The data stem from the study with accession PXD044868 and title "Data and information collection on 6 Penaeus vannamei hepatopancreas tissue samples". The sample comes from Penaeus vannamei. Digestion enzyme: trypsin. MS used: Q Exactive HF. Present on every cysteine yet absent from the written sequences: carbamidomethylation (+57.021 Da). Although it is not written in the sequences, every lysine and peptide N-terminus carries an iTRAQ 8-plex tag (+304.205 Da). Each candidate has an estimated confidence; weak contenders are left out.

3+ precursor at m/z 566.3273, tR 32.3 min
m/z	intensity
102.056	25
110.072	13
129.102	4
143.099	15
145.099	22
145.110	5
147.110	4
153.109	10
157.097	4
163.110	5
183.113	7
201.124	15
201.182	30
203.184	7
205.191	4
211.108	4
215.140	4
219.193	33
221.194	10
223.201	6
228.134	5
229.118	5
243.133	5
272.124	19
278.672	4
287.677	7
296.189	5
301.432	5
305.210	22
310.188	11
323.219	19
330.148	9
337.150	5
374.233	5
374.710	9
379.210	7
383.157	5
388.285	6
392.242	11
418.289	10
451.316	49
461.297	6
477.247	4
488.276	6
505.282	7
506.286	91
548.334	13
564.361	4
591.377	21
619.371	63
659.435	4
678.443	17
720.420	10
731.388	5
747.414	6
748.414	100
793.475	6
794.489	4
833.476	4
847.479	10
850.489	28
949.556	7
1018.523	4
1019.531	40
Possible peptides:
* SNIEVGDLNK (very high, 99%)
Mods: only the fixed ones
Formula: C59[13C]14H125N19[15N]2O24
Theoretical neutral mass: 1695.9617 Da
Precursor error: -0.9 ppm
Intensity explained: 65%
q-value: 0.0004
Ion assignments: 451.316 (y1), 678.443 (y3), 793.475 (y4), 850.489 (y5), 949.556 (y6), 392.242 (b1), 506.286 (b2), 619.371 (b3), 748.414 (b4), 847.479 (b5), 1019.531 (b7), 548.334 (y2-NH3), 488.276 (b2-H2O), 731.388 (b4-NH3), 591.377 (a3), 720.420 (a4), 129.102 (int VG-CO), 157.097 (int VG), 201.124 (int EV-CO), 211.108 (int EV-H2O), 215.140 (int IE-CO), 228.134 (int NI), 229.118 (int EV), 243.133 (int IE), 272.124 (int VGD), 102.056 (imm. E), 305.210 (cleaved tag)